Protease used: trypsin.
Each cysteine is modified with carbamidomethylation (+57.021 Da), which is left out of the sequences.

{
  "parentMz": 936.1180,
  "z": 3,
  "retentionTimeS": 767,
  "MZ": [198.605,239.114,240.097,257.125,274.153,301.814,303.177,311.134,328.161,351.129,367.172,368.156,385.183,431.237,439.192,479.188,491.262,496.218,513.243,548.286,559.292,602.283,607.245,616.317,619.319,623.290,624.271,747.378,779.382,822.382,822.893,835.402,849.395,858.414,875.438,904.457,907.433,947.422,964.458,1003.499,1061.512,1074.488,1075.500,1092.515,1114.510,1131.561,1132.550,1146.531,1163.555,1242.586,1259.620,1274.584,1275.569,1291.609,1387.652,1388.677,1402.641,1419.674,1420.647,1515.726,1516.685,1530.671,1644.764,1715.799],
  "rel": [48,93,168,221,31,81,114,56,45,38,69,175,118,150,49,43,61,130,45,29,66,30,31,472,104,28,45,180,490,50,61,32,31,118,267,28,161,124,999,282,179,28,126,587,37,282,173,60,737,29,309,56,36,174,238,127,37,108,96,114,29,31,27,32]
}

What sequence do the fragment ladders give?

The neutral mass of the precursor (m/z 936.1180, 3+) is 2805.332 Da.

y series, C-terminal end first, starting from the mass of water plus a proton (19.018):
y2 303.177: +284.159 = a mass that would fit Q + R
y3 431.237: +128.060 = Q
y4 559.292: +128.055 = Q
y5 616.317: +57.025 = G
y6 779.382: +163.065 = Y
y7 907.433: +128.051 = Q
y8 964.458: +57.025 = G
y9 1092.515: +128.057 = Q
y10 1163.555: +71.040 = A
y11 1291.609: +128.054 = Q
y12 1419.674: +128.065 = Q
Step from the last y ion to MH+: 1386.67 = an unassigned stretch

Reading from the N-terminal end, the b series starts at a proton (1.007):
b? 491.262: +490.255 = an unassigned stretch
b? 619.319: +128.057 = Q
b? 747.378: +128.059 = Q
b? 875.438: +128.060 = Q
b? 1003.499: +128.061 = Q
b? 1131.561: +128.062 = Q
b? 1259.620: +128.059 = Q
b? 1515.726: +256.106 = a gap consistent with Q + Q

Joining the ladders at b 1259.620 and y 1419.674: 128.05 = Q

Partial sequence: {490.255}QQQQQQQQQAQGQYGQQ{284.159}.

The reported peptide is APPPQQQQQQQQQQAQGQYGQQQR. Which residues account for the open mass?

Gap 490.255 -> APPPQ (490.254)
Gap 284.159 -> QR (284.160)
Peptide mass: 2805.329 Da (calculated).

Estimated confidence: 0.99
Matched peaks: 257.125 int(QQ); 303.177 y2; 328.161 int(QQA); 385.183 int(QQQ); 431.237 y3; 491.262 b5; 513.243 int(QQQQ); 548.286 int(PPPQQ); 559.292 y4; 616.317 y5; 619.319 b6; 747.378 b7; 779.382 y6; 858.414 b8-NH3; 875.438 b8; 907.433 y7; 947.422 y8-NH3; 964.458 y8; 1003.499 b9; 1075.500 y9-NH3; 1092.515 y9; 1131.561 b10; 1146.531 y10-NH3; 1163.555 y10; 1242.586 b11-NH3; 1259.620 b11; 1274.584 y11-NH3; 1291.609 y11; 1402.641 y12-NH3; 1419.674 y12; 1515.726 b13